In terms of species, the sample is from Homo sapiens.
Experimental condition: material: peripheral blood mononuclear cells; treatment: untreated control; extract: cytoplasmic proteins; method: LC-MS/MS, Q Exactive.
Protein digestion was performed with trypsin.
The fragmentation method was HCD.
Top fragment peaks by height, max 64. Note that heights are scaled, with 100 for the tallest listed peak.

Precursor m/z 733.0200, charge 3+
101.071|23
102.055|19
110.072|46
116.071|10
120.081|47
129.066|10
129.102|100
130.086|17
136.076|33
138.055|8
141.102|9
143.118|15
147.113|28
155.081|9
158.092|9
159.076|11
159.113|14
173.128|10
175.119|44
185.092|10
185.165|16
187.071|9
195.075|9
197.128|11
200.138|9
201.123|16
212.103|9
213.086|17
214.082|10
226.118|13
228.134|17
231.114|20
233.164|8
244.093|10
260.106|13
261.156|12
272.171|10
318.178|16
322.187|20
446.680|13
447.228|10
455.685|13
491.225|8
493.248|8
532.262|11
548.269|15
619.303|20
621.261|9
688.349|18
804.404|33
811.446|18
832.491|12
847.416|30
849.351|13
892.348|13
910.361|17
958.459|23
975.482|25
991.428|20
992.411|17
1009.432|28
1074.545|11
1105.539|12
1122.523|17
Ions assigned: {"129.102": "y1-H2O", "110.072": "imm. H", "847.416": "y8", "1009.432": "b10", "147.113": "y1", "975.482": "y9", "958.459": "y9-NH3", "101.071": "imm. Q", "991.428": "b10-H2O", "619.303": "y6", "102.055": "imm. E", "1122.523": "b11", "130.086": "y1-NH3", "910.361": "b9", "992.411": "b10-NH3", "318.178": "y3", "548.269": "y5", "446.680": "b9-H2O 2+", "455.685": "b9 2+", "892.348": "b9-H2O", "261.156": "y2", "1074.545": "y10", "195.075": "b2-NH3", "212.103": "b2"}
Sequence: NPNASHSDSVLVQIDATEGNK at M+1, probability 90%
PTMs: none
Elemental formula: C90H146N28O36
Bonds covered: 11 of 20
Source protein: Intermembrane lipid transfer protein VPS13C (VPS13C, Q709C8)
Position in protein: 2517-2537
Organism: Homo sapiens
Neutral mass: 2196.038 Da (M+1 peak)
Residues whose order the peaks leave open: N1-P2, N3-S9, I14-D15, T17-E18